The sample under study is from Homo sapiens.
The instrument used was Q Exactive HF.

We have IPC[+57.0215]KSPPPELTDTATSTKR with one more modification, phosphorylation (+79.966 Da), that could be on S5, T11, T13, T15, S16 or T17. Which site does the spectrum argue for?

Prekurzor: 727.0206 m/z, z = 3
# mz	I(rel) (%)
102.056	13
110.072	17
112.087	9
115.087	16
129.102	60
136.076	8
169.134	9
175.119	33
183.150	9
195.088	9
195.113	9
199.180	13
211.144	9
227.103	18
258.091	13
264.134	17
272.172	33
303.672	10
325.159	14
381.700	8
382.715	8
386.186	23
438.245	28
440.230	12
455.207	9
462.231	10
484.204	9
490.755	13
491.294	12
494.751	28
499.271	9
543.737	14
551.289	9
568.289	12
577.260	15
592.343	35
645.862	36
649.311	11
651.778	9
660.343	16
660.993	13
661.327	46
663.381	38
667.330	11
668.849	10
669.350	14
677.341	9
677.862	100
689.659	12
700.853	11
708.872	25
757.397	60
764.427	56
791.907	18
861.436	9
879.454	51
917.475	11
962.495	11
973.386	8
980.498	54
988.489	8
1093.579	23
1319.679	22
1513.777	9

IPC[+57.0215]KS[+79.9663]PPPELTDTATSTKR, with S5 as the site. Modification at S5 explains y13++ at 708.872, y14++ at 757.397 and y9+ at 980.498; modification at T11 does not. ion(s): y14++ at 757.397, y7+ at 764.427 and y9+ at 980.498 | fits: S5 | does not fit: T13. y14++ at 757.397, y7+ at 764.427 and y9+ at 980.498: consistent with S5, not with T15.

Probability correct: 99%
What each peak is:
102.06 → imm(E)
112.09 → imm(R-NH3)
175.12 → y1+
183.15 → a2+
195.11 → PP internal
211.14 → b2+
227.10 → PE internal
258.09 → PC[+57.0215] internal
381.70 → b7-H3PO4++
382.72 → y7++
386.19 → PC[+57.0215]K internal
440.23 → y8++
490.76 → y9++
491.29 → y4+
494.75 → b9-H3PO4++
499.27 → b4+
543.74 → b9++
551.29 → b10-H3PO4++
568.29 → b5-H3PO4+
592.34 → y5+
660.34 → y12++
663.38 → y6+
708.87 → y13++
757.40 → y14++
764.43 → y7+
791.91 → y15-H3PO4++
861.44 → y8-H2O+
879.45 → y8+
962.50 → y9-H2O+
980.50 → y9+
988.49 → b9-H3PO4+
1093.58 → y10+
1319.68 → y12+
1513.78 → y14+